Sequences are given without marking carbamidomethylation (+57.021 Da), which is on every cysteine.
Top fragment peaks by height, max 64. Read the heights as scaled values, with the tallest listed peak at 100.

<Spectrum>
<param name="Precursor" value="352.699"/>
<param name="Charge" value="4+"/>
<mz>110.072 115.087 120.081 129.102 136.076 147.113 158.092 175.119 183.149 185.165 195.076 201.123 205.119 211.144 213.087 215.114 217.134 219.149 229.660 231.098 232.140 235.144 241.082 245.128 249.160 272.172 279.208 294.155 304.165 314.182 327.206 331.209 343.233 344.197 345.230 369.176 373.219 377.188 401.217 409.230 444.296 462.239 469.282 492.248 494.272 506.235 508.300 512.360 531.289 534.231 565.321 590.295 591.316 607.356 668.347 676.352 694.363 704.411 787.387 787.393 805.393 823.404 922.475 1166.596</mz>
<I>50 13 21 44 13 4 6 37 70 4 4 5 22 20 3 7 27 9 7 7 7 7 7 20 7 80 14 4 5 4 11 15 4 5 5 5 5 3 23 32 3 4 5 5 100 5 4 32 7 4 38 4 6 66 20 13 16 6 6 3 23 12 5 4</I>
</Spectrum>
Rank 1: LKPFVEEGVHPR
Confidence: almost certain
Chemical formula: C65H102N18O17
Matched intensity: 37%
Bond coverage: 9 of 11
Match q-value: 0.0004
Peak annotations: 175.119: y1 | 272.172: y2 | 409.230: y3 | 205.119: y3²⁺ | 508.300: y4 | 565.321: y5 | 694.363: y6 | 823.404: y7 | 922.475: y8 | 1166.596: y10 | 158.092: y1-NH3 | 676.352: y6-H2O | 805.393: y7-H2O | 469.282: b4-NH3 | 235.144: b4-NH3²⁺ | 294.155: internal-GVH | 344.197: internal-PFV | 110.072: imm H | 120.081: imm F

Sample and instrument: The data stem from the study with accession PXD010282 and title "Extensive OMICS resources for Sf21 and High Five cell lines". Organisms in this study: Spodoptera frugiperda and Trichoplusia ni. Experimental condition: strain: Sf21; material: cells; extract: tryptic peptides, high pH reversed-phase prefractionated; method: MaxQuant Andromeda peak list, HCD FTMS. Digestion was done with trypsin. Where isotope peaks gave a fragment's charge, it was converted to its singly charged m/z.